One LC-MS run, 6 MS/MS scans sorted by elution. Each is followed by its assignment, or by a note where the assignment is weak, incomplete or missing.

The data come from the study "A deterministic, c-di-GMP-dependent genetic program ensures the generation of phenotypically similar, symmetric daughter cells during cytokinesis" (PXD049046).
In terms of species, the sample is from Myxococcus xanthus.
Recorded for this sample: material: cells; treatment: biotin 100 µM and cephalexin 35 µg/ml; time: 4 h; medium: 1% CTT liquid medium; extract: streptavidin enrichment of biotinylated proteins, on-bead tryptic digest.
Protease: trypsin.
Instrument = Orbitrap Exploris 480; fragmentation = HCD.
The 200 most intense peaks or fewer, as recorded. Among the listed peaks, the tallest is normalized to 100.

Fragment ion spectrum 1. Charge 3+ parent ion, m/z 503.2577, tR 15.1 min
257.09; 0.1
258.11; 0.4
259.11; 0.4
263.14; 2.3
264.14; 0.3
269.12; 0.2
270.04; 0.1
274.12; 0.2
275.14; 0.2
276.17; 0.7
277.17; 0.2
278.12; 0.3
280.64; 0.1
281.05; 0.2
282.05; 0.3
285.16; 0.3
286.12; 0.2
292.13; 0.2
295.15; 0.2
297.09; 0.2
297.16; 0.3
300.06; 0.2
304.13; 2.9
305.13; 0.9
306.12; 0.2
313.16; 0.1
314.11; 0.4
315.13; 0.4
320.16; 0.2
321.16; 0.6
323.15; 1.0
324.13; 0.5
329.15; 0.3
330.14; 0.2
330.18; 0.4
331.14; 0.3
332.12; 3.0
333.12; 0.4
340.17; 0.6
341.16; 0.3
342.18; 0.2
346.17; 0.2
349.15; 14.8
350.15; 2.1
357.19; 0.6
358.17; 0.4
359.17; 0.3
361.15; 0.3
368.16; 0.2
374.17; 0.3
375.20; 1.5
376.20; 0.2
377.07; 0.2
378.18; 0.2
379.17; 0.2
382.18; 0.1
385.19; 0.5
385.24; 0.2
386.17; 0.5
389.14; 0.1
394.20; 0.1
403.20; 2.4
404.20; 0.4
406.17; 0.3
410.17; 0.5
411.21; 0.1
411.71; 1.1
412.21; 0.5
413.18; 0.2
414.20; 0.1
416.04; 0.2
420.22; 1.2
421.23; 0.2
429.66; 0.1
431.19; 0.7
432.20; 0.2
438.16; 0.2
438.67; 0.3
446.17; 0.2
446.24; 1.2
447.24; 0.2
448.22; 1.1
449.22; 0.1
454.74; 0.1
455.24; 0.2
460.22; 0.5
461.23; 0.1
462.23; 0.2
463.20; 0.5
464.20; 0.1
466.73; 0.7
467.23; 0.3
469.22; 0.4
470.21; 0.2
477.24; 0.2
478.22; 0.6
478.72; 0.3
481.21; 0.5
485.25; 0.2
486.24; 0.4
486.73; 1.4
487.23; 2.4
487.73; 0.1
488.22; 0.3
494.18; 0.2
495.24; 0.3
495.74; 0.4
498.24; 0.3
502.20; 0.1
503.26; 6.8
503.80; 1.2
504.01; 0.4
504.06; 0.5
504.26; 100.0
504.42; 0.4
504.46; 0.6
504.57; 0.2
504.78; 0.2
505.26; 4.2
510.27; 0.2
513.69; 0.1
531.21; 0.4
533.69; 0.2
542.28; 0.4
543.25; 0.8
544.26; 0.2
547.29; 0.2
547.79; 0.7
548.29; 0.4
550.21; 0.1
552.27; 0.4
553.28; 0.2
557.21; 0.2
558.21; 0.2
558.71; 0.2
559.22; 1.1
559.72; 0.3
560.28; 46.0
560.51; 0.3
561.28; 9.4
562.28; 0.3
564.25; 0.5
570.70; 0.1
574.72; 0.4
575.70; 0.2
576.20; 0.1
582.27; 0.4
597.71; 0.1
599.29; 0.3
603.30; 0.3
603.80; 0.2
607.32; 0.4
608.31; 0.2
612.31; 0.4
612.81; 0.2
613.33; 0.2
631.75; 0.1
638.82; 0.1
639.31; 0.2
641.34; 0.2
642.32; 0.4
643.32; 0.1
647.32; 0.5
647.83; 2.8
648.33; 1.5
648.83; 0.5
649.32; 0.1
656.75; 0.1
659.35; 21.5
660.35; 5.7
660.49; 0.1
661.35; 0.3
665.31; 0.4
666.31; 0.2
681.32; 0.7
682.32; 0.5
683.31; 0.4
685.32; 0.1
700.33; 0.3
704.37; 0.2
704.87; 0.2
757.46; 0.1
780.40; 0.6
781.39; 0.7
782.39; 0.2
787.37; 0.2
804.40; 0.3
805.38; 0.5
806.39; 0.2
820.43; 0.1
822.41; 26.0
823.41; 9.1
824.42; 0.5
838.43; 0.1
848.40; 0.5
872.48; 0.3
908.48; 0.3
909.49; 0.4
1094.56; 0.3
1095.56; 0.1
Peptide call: unassigned

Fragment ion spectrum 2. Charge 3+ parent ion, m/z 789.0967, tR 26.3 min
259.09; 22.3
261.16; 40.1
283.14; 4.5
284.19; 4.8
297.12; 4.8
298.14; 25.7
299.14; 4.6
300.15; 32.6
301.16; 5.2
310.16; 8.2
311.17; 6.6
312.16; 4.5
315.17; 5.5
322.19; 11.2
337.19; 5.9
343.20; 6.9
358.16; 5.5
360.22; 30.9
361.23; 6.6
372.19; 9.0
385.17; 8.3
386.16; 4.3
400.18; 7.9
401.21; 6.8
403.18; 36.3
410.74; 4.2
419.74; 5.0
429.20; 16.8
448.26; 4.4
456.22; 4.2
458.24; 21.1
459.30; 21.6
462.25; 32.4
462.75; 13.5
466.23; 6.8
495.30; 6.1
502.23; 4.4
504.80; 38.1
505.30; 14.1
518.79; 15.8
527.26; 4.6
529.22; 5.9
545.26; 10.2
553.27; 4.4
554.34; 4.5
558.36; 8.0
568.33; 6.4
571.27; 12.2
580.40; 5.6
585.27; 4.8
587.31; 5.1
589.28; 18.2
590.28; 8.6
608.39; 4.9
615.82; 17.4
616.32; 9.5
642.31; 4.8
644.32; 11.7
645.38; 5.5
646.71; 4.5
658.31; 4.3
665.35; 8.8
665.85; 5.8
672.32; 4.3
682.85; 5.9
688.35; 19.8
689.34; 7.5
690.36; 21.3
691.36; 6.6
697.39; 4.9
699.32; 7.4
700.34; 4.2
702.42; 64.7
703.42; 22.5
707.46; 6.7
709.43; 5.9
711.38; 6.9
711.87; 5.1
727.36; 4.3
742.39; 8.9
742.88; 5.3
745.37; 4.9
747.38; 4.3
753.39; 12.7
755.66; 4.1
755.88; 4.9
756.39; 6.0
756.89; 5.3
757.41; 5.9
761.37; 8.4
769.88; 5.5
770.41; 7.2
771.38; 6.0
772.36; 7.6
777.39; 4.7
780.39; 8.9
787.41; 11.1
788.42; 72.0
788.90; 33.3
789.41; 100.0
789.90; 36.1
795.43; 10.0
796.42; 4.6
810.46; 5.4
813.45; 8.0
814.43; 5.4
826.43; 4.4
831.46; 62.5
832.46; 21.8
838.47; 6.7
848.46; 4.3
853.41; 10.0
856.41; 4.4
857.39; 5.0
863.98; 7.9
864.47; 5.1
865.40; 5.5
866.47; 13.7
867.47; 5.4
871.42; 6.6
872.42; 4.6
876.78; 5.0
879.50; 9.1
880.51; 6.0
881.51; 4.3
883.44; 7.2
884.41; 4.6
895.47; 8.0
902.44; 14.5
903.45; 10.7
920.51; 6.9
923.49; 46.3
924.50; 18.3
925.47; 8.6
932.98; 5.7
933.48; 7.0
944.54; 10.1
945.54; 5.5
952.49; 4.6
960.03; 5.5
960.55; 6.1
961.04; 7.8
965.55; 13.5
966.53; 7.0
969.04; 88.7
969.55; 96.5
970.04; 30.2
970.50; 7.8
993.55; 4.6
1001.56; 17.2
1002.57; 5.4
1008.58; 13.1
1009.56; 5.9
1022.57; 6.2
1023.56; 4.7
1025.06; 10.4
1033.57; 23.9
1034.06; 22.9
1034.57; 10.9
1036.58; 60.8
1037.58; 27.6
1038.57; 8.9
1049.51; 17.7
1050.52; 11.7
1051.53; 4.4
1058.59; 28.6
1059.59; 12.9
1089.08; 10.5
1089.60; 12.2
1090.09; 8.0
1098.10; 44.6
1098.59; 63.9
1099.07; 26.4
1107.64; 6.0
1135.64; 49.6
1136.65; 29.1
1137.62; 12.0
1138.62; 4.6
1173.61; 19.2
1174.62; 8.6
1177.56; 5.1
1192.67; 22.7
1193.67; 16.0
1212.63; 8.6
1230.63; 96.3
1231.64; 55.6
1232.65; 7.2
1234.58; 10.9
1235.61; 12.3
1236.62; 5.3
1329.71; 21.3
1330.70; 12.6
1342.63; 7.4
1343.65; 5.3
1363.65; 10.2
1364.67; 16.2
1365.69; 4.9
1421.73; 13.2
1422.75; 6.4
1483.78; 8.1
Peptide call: none found

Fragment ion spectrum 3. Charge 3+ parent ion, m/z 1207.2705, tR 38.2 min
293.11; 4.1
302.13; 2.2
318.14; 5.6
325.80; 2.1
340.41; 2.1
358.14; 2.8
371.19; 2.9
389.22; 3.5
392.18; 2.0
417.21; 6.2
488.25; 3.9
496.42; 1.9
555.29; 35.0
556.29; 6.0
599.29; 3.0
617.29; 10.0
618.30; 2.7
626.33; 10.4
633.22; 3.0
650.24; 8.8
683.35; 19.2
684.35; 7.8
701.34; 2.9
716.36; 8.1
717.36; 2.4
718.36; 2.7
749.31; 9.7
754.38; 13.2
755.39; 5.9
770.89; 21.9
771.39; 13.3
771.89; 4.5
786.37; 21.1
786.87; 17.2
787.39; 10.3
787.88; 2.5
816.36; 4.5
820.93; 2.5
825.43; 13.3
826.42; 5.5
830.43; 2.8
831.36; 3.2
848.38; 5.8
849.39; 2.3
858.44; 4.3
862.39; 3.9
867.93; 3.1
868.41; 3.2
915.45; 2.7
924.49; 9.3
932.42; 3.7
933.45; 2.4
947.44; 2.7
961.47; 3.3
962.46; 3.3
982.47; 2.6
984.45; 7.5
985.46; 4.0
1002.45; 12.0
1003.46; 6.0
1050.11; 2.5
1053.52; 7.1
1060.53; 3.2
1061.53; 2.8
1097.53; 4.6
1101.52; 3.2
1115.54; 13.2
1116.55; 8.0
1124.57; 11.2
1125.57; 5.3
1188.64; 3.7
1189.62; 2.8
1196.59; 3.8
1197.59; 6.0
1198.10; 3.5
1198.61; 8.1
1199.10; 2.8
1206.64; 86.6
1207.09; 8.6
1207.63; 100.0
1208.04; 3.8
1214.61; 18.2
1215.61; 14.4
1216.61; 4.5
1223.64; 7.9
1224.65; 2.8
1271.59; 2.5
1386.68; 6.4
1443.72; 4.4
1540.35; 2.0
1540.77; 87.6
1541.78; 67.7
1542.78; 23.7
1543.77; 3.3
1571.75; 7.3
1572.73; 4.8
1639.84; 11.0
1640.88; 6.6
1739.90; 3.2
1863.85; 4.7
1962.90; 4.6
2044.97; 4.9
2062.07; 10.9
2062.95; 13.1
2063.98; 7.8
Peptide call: no reliable match

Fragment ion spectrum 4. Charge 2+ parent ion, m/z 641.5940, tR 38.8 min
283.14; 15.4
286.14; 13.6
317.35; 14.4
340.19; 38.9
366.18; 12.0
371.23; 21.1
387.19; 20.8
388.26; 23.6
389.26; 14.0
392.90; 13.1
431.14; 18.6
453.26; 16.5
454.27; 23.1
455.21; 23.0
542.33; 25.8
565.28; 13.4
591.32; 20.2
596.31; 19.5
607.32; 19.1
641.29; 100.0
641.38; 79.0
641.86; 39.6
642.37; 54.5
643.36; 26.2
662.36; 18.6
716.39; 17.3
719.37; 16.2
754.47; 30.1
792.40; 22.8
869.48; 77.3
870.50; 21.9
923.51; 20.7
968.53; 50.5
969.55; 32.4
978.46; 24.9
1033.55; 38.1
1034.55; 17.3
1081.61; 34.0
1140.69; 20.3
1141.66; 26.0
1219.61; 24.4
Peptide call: unassigned

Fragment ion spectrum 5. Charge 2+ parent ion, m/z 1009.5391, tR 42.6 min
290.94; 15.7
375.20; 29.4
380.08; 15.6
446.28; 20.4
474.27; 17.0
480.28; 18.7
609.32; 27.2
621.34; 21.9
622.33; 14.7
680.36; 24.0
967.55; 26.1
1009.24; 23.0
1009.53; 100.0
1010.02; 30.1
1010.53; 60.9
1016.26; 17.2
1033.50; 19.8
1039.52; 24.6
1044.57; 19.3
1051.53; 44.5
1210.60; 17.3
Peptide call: LFNVFPTTMPPSVVEAVVA - 0.60; or none of these - 0.40
Interpreted peaks:
1051.53,b9
375.20,b3
609.32,int. PPSVVE
967.55,y10
621.34,b5
446.28,a4
474.27,b4

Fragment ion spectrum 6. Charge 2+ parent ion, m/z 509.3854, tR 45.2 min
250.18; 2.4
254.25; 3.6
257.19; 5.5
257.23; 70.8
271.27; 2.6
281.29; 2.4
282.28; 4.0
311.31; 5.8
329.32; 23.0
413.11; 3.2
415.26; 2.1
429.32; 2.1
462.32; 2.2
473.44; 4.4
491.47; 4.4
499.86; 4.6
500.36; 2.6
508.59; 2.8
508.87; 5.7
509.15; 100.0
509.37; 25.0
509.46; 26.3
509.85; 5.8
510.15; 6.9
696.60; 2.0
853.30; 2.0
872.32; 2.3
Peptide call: no peptide assigned